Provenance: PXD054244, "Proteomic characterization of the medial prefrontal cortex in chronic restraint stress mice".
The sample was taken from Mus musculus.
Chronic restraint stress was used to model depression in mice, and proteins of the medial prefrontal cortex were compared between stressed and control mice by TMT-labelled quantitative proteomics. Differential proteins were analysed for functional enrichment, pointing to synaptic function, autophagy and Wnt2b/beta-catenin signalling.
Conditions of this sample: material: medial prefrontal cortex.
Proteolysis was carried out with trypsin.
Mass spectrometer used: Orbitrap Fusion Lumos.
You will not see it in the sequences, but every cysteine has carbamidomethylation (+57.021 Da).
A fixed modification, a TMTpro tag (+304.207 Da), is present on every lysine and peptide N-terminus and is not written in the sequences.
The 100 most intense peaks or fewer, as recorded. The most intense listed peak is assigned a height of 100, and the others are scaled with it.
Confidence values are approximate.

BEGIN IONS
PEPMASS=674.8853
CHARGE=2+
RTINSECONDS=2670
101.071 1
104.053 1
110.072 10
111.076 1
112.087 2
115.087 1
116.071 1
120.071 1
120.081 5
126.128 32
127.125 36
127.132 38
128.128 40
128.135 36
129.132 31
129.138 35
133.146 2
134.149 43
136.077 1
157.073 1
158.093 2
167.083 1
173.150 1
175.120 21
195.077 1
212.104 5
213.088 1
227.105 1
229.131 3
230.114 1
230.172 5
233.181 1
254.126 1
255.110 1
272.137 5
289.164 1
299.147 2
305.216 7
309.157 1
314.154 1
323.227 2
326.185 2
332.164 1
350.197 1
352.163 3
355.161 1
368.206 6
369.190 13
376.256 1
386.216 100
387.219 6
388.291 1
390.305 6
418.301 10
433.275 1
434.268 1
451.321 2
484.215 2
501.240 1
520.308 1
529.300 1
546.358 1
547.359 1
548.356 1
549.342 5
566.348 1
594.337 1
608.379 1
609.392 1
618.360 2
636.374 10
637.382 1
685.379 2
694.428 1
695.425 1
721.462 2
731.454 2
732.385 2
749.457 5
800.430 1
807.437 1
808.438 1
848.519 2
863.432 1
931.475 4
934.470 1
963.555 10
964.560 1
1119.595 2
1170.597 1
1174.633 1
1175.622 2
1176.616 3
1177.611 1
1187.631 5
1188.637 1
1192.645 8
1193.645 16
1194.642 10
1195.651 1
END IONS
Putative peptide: IMSIVDPNR (confidence 0.99)
PTMs: only the fixed ones | Chemical formula: C52[13C]7H102N14[15N]2O17S | Monoisotopic mass: 1347.7505 Da | Intensity explained: 82% | Bond coverage: 8 of 8 | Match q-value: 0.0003 | Protein's organism: Mus musculus | Measured neutral mass: 1347.756 Da
Fragment assignments: 175.120: y1; 289.164: y2; 386.216: y3; 501.240: y4; 800.430: y7; 931.475: y8; 418.301: b1; 549.342: b2; 636.374: b3; 749.457: b4; 848.519: b5; 963.555: b6; 158.093: y1-17; 272.137: y2-17; 368.206: y3-18; 369.190: y3-17; 484.215: y4-17; 618.360: b3-18; 731.454: b4-18; 390.305: a1; 608.379: a3; 721.462: a4; 212.104: int(PN); 213.088: int(DP); 314.154: int(MSI-18); 332.164: int(MSI); 104.053: imm. M; 112.087: imm. R-17; 305.216: intact tag; 126.128: tag reporter; 127.125: tag reporter; 127.132: tag reporter; 128.128: tag reporter; 128.135: tag reporter; 129.132: tag reporter; 129.138: tag reporter; 133.146: tag reporter; 134.149: tag reporter; 387.219: y3 iso1; 637.382: b3 iso1; 964.560: b6 iso1